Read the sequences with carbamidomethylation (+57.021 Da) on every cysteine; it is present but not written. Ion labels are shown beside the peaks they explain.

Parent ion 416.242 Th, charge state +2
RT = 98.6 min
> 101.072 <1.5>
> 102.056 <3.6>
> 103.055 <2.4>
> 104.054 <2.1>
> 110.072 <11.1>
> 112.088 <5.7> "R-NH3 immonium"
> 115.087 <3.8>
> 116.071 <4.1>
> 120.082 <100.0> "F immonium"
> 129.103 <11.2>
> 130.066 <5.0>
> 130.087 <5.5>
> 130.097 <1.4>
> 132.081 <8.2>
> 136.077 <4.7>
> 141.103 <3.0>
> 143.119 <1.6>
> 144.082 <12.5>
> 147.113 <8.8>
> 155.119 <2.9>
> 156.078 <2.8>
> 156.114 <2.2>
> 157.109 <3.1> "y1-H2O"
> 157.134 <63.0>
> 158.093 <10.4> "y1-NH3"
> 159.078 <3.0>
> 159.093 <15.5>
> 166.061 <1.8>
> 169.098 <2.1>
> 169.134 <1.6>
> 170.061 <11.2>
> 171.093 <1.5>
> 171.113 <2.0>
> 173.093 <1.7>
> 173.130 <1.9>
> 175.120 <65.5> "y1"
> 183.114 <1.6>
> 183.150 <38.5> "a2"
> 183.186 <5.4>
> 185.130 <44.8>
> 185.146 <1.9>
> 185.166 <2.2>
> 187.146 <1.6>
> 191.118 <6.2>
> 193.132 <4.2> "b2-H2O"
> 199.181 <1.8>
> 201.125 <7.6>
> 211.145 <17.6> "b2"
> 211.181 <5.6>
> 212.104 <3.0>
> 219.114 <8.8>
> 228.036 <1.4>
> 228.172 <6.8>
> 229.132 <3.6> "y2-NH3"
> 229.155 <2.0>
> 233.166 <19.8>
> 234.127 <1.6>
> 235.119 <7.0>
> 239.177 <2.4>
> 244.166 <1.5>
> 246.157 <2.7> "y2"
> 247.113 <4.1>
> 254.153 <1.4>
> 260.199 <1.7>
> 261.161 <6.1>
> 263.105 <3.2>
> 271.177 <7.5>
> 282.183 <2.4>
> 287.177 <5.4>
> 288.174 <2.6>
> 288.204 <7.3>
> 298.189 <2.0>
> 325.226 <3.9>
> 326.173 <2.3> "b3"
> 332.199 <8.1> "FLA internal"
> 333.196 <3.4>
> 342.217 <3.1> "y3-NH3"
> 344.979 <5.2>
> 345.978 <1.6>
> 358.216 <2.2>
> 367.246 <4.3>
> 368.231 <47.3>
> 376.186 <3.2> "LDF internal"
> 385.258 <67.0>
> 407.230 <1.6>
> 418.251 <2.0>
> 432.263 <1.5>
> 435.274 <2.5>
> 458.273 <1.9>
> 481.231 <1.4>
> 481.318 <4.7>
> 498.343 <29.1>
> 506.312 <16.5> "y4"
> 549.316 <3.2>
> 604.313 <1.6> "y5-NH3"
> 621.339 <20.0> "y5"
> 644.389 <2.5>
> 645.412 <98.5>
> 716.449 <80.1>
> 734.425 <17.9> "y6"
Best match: PLDFLAR
Chance of being right: 0.75
Alternative assignments: DAFLPLR (prob. 0.05)
The fragments do not clearly separate these candidates.
Observed mass: 830.469 Da

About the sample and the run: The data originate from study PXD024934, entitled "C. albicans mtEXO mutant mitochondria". The sample derives from Candida albicans. Sample details: material: isolated mitochondria; extract: FASP trypsin digest. Cleaved with trypsin. Precursors were fragmented using HCD; instrument: LTQ Orbitrap Elite.